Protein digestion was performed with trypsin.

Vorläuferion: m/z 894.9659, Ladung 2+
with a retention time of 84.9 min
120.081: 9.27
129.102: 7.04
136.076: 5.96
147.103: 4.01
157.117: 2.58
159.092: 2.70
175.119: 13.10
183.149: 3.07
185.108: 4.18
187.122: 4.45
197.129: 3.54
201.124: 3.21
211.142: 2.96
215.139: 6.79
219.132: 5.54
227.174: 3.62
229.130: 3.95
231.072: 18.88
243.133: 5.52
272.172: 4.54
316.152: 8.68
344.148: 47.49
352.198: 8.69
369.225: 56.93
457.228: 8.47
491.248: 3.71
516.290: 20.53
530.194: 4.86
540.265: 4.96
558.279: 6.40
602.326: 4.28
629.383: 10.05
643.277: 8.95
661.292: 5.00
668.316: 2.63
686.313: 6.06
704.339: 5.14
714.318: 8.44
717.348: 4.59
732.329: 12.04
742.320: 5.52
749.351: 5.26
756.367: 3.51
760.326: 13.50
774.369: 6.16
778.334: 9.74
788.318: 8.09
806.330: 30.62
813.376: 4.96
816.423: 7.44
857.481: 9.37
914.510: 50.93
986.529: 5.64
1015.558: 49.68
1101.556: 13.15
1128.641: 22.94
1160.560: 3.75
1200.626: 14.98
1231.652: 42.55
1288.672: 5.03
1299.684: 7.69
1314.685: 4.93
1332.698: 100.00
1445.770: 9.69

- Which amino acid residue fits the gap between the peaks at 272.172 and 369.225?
  The gap comes to 97.053. The residue that fits is proline (P), residue mass 97.053.

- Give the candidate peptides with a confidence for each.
  DDLITCLTGEVIFPPR [99%]

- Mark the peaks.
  {"immonium F": 120.081, "y(1)": 175.119, "int IT-H2O": 197.129, "int IT": 215.139, "int LI": 227.174, "y(2)": 272.172, "a(3)": 316.152, "b(3)": 344.148, "y(3)-NH3": 352.198, "y(3)": 369.225, "b(4)": 457.228, "y(4)": 516.290, "b(5)-H2O": 540.265, "b(5)": 558.279, "y(5)": 629.383, "b(6)-H2O": 643.277, "b(6)": 661.292, "b(7)-H2O": 756.367, "b(7)": 774.369, "y(7)": 857.481, "y(8)": 914.510, "y(9)": 1015.558, "y(10)": 1128.641, "b(11)": 1160.560, "y(11)": 1231.652, "y(12)-H2O": 1314.685, "y(12)": 1332.698, "y(13)": 1445.770}